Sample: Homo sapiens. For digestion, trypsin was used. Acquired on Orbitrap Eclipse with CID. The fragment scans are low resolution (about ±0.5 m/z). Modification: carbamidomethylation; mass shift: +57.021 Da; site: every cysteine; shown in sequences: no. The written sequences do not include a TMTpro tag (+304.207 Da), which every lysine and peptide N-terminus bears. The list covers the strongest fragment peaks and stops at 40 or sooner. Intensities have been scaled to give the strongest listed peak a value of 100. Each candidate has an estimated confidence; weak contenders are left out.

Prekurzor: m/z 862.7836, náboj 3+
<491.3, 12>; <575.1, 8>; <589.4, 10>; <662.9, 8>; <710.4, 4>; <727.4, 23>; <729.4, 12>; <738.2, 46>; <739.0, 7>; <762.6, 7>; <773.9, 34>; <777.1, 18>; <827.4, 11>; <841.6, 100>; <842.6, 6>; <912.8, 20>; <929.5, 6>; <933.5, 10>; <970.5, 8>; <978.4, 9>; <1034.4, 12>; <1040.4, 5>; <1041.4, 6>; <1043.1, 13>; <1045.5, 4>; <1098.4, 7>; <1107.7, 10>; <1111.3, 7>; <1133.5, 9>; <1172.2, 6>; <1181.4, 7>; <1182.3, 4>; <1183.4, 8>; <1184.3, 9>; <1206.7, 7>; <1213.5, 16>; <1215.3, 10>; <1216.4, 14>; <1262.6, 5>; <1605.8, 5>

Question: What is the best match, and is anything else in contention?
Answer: DKEPVFEVTGM(ox)PENVDR, 99%

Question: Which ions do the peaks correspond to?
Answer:
- 729.4: y6+
- 933.5: y8+
- 1034.4: y9+
- 1133.5: y10+
- 1262.6: y11+
- 1605.8: y14+
- 491.3: b3++
- 589.4: b5++
- 662.9: b6++
- 727.4: b7++
- 777.1: b8++
- 827.4: b9++
- 929.5: b11++
- 978.4: b12++
- 1206.7: b16++

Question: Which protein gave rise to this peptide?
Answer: RNA-binding E3 ubiquitin-protein ligase MEX3C (MEX3C, Q5U5Q3), residues 366 to 382; the same sequence is also encoded elsewhere (other genes: 1).

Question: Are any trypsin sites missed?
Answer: Number missed: 1, directly after K2.

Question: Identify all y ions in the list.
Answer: y6, y8, y9, y10, y11 and y14.

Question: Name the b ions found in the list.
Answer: b3, b5, b6, b7, b8, b9, b11, b12 and b16.